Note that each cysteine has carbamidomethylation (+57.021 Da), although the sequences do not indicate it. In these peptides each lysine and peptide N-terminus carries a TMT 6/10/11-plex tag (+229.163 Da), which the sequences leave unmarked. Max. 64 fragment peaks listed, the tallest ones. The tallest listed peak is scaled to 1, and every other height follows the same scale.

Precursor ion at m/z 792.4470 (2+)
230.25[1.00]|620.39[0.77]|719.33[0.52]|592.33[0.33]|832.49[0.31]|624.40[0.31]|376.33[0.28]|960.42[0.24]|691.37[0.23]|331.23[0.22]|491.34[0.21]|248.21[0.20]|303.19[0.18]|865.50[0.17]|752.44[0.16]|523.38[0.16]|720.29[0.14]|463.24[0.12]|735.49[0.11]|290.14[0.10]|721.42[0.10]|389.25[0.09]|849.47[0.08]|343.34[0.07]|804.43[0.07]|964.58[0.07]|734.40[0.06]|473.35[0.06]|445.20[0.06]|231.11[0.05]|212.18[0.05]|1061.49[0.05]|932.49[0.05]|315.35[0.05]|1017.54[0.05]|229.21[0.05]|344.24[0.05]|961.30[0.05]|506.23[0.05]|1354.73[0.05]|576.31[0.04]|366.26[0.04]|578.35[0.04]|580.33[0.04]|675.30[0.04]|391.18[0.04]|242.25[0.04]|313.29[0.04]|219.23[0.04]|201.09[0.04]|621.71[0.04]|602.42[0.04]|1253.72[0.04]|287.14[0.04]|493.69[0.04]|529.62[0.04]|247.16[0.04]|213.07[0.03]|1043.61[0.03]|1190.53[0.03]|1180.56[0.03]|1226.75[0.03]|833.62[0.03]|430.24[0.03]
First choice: TCEVLQTFK
ID confidence: very high
Formula: C65[13C]8H120N14[15N]2O20S
Calculated mass: 1582.8795 Da
Cleavages seen: 8 of 8
Stretches of unproven order: none
What each peak is:
| m/z | ion |
|---|---|
| 376.33 | y1 |
| 523.38 | y2 |
| 624.40 | y3 |
| 752.44 | y4 |
| 865.50 | y5 |
| 964.58 | y6 |
| 1253.72 | y8 |
| 331.23 | b1 |
| 491.34 | b2 |
| 620.39 | b3 |
| 719.33 | b4 |
| 832.49 | b5 |
| 960.42 | b6 |
| 1061.49 | b7 |
| 506.23 | y2-NH3 |
| 734.40 | y4-H2O |
| 735.49 | y4-NH3 |
| 473.35 | b2-H2O |
| 602.42 | b3-H2O |
| 1043.61 | b7-H2O |
| 1190.53 | b8-H2O |
| 303.19 | a1 |
| 463.24 | a2 |
| 592.33 | a3 |
| 691.37 | a4 |
| 804.43 | a5 |
| 932.49 | a6 |
| 720.29 | b4 isotope |
| 833.62 | b5 isotope |
| 961.30 | b6 isotope |

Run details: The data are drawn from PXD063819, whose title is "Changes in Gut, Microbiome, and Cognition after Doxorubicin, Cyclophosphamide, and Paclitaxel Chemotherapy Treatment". Species: Mus musculus. The proteins had been digested by trypsin. The experiment used Orbitrap Eclipse as its mass spectrometer. Fragment tolerance: 0.5 m/z.